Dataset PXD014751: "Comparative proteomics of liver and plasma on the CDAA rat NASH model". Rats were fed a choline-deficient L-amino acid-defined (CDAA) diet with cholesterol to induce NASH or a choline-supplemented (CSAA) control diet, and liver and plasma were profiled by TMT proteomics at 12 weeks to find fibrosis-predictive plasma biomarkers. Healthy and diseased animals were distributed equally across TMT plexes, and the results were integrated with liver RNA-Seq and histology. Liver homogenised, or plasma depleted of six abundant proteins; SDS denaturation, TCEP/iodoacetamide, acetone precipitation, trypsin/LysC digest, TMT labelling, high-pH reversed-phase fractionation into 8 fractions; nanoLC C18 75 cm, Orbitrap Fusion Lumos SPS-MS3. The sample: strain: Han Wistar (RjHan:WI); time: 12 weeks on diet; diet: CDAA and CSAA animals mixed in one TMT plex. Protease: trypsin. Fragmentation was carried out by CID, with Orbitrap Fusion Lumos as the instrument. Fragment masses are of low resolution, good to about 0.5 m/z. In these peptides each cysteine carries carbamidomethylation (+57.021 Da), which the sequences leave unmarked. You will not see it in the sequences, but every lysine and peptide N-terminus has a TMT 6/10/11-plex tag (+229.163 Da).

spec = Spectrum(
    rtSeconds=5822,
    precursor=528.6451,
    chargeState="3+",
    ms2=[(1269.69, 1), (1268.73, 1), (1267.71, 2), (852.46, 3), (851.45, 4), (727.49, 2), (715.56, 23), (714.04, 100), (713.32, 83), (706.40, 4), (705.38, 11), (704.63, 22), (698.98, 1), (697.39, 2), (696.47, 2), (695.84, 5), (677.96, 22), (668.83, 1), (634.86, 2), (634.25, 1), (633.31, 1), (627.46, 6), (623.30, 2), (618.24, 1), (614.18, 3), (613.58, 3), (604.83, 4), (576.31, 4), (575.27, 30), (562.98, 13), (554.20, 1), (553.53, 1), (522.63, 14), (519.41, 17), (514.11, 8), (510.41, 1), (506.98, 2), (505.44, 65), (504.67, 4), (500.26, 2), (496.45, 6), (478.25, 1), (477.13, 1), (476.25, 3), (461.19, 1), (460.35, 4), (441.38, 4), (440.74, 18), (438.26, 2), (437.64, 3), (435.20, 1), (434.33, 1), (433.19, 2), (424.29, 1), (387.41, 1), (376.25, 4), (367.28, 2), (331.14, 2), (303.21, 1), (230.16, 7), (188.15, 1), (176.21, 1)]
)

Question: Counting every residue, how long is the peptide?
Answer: 7 residues long.

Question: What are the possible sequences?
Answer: TEDEFKK
Certainty: confident

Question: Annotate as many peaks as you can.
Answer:
376.25  y1 +K
440.74  y3²⁺ +FK
505.44  y4²⁺ +E
562.98  y5²⁺ +D
627.46  y6²⁺ +E
331.14  b1 +T
460.35  b2 +E
575.27  b3 +D
704.63  b4 +E
851.45  b5 +F
604.83  b6²⁺ +K
715.56  y2-H2O
496.45  y4-H2O²⁺
522.63  parent-H2O³⁺
461.19  b2 isotope
576.31  b3 isotope
852.46  b5 isotope